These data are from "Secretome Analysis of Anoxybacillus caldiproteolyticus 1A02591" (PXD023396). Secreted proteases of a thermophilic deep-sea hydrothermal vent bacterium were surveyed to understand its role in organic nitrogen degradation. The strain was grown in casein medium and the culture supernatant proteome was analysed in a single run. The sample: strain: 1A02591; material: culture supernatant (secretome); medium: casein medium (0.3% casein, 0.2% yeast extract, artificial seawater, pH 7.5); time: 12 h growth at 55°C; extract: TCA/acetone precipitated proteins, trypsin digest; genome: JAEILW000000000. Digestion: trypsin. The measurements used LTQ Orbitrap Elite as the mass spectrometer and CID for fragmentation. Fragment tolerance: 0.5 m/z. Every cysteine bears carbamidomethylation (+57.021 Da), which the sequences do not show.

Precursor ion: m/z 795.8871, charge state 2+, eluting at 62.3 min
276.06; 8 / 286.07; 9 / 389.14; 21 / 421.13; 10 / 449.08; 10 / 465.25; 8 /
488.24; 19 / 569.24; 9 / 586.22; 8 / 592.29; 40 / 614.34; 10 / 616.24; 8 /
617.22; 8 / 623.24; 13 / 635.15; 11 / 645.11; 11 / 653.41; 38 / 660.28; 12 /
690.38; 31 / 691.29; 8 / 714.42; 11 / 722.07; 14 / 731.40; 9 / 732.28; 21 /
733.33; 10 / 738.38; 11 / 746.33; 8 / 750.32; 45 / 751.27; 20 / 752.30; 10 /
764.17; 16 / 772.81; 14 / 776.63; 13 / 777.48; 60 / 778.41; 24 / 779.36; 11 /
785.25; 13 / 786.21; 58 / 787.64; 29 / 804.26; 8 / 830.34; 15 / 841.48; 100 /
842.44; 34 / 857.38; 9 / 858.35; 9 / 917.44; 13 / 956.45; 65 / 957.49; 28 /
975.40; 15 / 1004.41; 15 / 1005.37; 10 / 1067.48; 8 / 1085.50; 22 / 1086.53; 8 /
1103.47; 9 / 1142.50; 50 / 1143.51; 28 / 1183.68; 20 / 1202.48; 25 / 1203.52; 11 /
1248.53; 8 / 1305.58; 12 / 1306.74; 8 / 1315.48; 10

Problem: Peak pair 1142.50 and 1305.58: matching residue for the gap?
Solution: Difference 163.08, in line with tyrosine (Y) (residue mass 163.06).

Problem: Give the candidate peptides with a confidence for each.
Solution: VGEYGEDPQQVLEK
Match probability: 0.99

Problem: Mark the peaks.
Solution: y2 (276.06); b3 (286.07); y3 (389.14); a4 (421.13); b4 (449.08); y4 (488.24); y5 (616.24); b6-H2O (617.22); b6 (635.15); y11++ (653.41); b7-H2O (732.28); b7-H2O isotope (733.33); y13++ (746.33); b7 (750.32); b7 isotope (751.27); y7 (841.48); y7 isotope (842.44); y8 (956.45); y8 isotope (957.49); b9 (975.40); y9-H2O (1067.48); y9 (1085.50); y9 isotope (1086.53); b10 (1103.47); y10 (1142.50); y10 isotope (1143.51); b11 (1202.48); b11 isotope (1203.52); y11 (1305.58); y11 isotope (1306.74); b12 (1315.48)

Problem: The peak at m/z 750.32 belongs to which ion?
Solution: For m/z 750.32, the assignment is b7: the first 7 residues (VGEYGED), charge 1+.